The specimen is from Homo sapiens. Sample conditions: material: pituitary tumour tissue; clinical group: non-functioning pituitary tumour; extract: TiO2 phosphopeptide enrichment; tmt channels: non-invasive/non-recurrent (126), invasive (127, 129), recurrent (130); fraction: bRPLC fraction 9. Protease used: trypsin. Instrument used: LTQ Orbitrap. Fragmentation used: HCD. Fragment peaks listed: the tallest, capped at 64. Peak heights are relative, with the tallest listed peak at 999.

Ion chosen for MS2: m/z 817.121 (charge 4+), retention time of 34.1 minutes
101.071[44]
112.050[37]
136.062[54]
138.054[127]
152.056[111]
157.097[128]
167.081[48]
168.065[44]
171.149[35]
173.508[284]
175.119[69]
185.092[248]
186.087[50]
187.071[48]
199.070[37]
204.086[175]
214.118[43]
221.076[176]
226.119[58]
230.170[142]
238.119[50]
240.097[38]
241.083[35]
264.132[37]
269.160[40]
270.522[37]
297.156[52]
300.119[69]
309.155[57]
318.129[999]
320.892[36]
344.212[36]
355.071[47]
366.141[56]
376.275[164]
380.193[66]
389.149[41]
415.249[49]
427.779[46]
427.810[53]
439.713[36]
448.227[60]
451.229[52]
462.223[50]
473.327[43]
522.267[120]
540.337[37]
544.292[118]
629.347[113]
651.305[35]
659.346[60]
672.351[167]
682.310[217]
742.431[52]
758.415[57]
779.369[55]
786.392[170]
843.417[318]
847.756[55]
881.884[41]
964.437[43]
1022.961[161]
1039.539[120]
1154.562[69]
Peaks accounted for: y3 318.129, b6 843.417, y2 221.076, b5 786.392, b4 672.351, cleaved tag 230.170, int(PGPQAA) 522.267, b8 1039.539, b3 544.292, b9 1154.562, y3-18 300.119, int(PGPQ) 380.193, int(PQA) 297.156, int(PGPQA) 451.229, b2 415.249, immonium Q 101.071, b1 344.212
Best match: [TMT6plex]-NAEQNGPVDGQGDNPGPQAAEQGTDTAVPSD
Match confidence: probable, 90%
PTMs: a TMT 6/10/11-plex tag on the N-terminus | Theoretical neutral mass: 3264.4606 Da | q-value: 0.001 | Source protein: Heat shock 70 kDa protein 4 (HSPA4, P34932) | Residues: 799-829 | Species: Homo sapiens | Precursor neutral mass: 3264.455 Da | Order not shown by the fragments: P7-V8, G10-V28, S30-D31